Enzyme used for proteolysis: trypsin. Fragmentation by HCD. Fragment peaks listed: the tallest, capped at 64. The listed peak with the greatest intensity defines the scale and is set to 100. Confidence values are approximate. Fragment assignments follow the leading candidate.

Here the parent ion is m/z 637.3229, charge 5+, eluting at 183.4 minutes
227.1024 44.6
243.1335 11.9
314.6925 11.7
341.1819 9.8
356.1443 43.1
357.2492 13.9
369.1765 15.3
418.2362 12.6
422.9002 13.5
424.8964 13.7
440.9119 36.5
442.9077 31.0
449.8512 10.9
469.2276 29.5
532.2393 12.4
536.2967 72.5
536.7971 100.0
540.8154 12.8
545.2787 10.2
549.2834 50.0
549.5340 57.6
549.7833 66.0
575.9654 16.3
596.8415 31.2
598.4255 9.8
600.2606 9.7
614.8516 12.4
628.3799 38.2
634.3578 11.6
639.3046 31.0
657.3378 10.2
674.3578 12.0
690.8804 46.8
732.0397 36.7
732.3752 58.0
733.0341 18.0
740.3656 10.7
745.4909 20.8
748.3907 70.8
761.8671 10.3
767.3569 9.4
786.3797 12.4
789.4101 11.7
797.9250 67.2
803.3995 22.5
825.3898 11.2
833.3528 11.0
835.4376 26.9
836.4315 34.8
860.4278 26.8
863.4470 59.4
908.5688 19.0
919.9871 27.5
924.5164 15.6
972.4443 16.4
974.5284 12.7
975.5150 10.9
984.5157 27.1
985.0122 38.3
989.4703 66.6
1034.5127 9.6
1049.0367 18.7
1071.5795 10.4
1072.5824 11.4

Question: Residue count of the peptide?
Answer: Peptide length = 27 residues.

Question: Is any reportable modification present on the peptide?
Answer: Yes, it is modified: deamidation on N26.

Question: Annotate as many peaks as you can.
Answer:
314.6925	y5++
356.1443	int(EPE)
418.2362	y3
422.9002	y10+++
469.2276	int(PEEL)
540.8154	y9++
575.9654	y14+++
628.3799	y5
657.3378	b6-NH3
674.3578	b6
690.8804	y11++
732.0397	y18+++
732.3752	y18+++ M+1
748.3907	y12++
786.3797	b7-NH3
789.4101	y13-NH3++
797.9250	y13++
803.3995	b7
860.4278	b8
863.4470	y14++
919.9871	y15++
924.5164	y8
972.4443	b9-NH3
975.5150	y16-H2O++
984.5157	y16++
985.0122	y16++ M+1
989.4703	b9
1049.0367	y17++

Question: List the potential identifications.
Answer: KLNFNGEGEPEELMVDNWRPAQPLKN(deam)R (prob. 99%)